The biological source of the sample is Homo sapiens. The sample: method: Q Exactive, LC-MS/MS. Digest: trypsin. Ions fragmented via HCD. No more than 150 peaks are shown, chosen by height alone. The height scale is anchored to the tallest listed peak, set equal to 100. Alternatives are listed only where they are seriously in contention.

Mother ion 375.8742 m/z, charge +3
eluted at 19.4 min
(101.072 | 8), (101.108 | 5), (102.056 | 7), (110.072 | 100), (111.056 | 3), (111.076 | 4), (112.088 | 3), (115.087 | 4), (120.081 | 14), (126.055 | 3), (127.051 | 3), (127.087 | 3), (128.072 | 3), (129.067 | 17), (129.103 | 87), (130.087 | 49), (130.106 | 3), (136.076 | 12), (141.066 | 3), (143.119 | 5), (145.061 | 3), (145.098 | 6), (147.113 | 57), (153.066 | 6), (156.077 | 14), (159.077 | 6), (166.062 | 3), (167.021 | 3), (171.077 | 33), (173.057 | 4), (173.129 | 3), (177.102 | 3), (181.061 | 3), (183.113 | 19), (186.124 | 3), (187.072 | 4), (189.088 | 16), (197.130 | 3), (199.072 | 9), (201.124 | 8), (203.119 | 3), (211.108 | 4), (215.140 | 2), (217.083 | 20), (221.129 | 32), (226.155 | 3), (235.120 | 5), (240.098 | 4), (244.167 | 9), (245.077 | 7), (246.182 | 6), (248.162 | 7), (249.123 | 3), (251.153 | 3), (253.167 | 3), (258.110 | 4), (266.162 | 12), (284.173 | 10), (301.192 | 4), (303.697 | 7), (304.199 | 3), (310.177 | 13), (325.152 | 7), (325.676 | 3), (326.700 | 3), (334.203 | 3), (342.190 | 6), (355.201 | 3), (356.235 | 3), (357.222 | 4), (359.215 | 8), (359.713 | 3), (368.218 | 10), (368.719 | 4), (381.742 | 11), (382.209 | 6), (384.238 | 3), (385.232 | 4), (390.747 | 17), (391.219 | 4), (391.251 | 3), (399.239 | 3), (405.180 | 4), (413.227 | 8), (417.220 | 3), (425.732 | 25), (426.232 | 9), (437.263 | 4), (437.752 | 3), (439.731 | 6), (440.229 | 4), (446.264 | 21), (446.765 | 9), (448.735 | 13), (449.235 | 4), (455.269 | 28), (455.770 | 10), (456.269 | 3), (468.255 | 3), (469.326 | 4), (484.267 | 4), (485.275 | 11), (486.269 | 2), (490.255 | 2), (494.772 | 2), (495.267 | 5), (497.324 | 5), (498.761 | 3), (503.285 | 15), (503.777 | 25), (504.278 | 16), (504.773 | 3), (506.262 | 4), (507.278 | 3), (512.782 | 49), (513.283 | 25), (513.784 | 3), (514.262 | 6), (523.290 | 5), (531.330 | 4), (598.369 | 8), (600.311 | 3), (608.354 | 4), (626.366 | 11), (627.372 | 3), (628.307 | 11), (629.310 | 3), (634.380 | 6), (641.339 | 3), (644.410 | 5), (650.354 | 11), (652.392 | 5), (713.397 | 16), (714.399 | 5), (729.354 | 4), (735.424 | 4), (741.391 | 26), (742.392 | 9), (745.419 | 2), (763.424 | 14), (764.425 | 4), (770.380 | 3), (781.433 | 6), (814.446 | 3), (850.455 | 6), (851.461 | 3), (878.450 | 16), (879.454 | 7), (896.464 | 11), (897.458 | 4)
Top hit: TDELRNLHK 0.99
Chemical formula: C47H80N16O16; Theoretical neutral mass: 1124.5938 Da; Mass error: +6.2 ppm; Backbone bonds with an ion: 7 of 8; Precursor neutral mass: 1124.601 Da; Order taken from the database: R5-N6
Matched peaks: 101.11 (immonium K) | 102.06 (immonium E) | 110.07 (immonium H) | 111.08 (immonium H isotope) | 112.09 (immonium R-NH3) | 129.10 (y1-H2O) | 130.09 (y1-NH3) | 130.11 (y1-H2O isotope) | 147.11 (y1) | 189.09 (a2) | 199.07 (b2-H2O) | 217.08 (b2) | 266.16 (y2-H2O) | 284.17 (y2) | 334.20 (y5(2+)) | 342.19 (y8(3+)) | 384.24 (internal LRN) | 390.75 (y6(2+)) | 391.25 (y6(2+) isotope) | 399.24 (internal ELR) | 446.26 (y7-H2O(2+)) | 446.77 (y7-H2O(2+) isotope) | 455.27 (y7(2+)) | 455.77 (y7(2+) isotope) | 456.27 (y7(2+) 2nd isotope) | 490.26 (b8(2+)) | 497.32 (internal LRNL) | 503.78 (y8-H2O(2+)) | 504.28 (y8-H2O(2+) isotope) | 512.78 (y8(2+)) | 513.28 (internal ELRN) | 514.26 (internal DELR) | 729.35 (b6)